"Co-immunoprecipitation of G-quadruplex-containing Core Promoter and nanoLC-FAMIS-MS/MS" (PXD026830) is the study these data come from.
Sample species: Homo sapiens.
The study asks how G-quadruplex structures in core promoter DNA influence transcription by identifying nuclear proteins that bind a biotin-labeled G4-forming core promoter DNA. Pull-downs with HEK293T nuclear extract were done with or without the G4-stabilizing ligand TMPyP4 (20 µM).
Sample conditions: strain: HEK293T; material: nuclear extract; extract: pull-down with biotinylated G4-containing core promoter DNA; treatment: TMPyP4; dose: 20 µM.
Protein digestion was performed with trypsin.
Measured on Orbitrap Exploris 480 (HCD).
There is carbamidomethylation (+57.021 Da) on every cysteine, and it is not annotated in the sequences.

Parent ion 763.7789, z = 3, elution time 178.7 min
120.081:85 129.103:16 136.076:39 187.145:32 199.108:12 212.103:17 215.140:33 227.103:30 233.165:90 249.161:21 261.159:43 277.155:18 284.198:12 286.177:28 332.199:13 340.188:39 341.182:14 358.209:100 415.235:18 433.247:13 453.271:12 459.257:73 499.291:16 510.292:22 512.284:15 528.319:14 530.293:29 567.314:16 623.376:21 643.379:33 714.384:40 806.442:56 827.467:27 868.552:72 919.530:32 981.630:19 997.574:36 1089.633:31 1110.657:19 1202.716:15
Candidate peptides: {"FIPELINFLLGILYIATPNK": 0.98}
Mods: none
Chemical formula: C113H177N23O27
Protein match: Nucleolar protein 14 (NOP14, P78316)
Protein positions: 608-627
Taxon: Homo sapiens
Measured neutral mass: 2288.315 Da
Matched peaks:
y4	459.257
y5	530.293
y6	643.379
y7	806.442
y8	919.530
y10	1089.633
y11	1202.716
b2	261.159
b3	358.209
b7	827.467
y1-H2O	129.103
y3-NH3	341.182
y5-H2O	512.284
a2	233.165
internal TP	199.108
internal PN	212.103
internal PE	227.103
internal LY-CO	249.161
internal LY	277.155
internal LLG	284.198
internal IAT	286.177
internal IPE	340.188
internal IPEL	453.271
internal PELIN	567.314
internal PELINF	714.384
imm F	120.081
imm Y	136.076